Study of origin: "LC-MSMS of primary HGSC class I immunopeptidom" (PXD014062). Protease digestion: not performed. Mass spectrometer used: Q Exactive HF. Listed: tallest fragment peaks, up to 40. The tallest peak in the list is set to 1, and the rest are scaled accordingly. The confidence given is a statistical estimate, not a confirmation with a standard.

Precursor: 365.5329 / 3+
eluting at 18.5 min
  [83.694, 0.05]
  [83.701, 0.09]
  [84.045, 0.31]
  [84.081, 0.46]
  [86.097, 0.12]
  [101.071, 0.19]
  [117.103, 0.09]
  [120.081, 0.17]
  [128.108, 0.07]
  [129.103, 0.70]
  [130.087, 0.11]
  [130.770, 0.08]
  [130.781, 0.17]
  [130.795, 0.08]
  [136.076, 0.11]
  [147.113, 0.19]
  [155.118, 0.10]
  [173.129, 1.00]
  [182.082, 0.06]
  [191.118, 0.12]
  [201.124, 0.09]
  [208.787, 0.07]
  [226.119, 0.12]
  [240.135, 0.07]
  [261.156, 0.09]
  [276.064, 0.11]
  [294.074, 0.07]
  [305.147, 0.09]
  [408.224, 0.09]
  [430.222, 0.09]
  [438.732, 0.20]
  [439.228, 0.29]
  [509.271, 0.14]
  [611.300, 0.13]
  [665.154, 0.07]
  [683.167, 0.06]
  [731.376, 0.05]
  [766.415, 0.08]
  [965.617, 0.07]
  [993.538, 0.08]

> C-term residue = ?
Residue: lysine (K).

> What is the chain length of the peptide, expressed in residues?
A total of 9 residues.

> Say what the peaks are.
- y1 +K, 147.113
- y2 +N, 261.156
- y3 +F, 408.224
- y4 +T, 509.271
- y6 +EK, 766.415
- y8 +VQ, 993.538
- b2 +TV, 201.124
- y1-H2O, 129.103
- y1-NH3, 130.087
- y7-H2O 2+, 438.732
- y7-NH3 2+, 439.228
- a2, 173.129
- Imm-E-H2O, 84.045
- Imm-K-NH3, 84.081
- Imm-Q, 101.071
- Imm-F, 120.081

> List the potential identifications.
TVQEKTFNK (prob. 0.99)

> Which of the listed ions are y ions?
y1, y2, y3, y4, y6 and y8.

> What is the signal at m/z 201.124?
The ion at m/z 201.124 is b2, corresponding to the first 2 residues (TV), charge 1+.

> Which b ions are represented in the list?
b2.